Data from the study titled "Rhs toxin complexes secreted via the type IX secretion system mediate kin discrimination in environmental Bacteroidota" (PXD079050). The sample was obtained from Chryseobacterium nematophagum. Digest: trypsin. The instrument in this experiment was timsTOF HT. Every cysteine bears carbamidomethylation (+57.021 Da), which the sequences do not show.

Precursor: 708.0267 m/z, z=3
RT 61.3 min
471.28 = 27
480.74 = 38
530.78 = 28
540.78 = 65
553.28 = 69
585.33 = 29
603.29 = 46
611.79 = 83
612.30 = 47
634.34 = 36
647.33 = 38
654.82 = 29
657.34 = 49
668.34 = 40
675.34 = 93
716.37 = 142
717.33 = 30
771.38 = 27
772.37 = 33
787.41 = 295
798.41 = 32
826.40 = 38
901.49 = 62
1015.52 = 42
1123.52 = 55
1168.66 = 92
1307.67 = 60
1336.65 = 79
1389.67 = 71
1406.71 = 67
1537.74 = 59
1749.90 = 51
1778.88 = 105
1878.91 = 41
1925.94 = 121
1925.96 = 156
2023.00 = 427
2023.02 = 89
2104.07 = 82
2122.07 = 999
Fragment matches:
mz,ion
585.33,y5
716.37,y6
787.41,y7
1015.52,y9
647.33,y11 2+
1778.88,y15
1925.96,y16
2023.00,y17
611.79,b10 2+
668.34,b11 2+
1406.71,b12
1537.74,b13
826.40,b14 2+
1878.91,b16
603.29,b10-NH3 2+
1389.67,b12-NH3
2122.07,parent
Sequence: VPFLDKEFMDIAMNLNPK [0.99]
Chemical formula: C97H152N22O27S2
Monoisotopic mass: 2121.0639 Da
Explained intensity: 67%
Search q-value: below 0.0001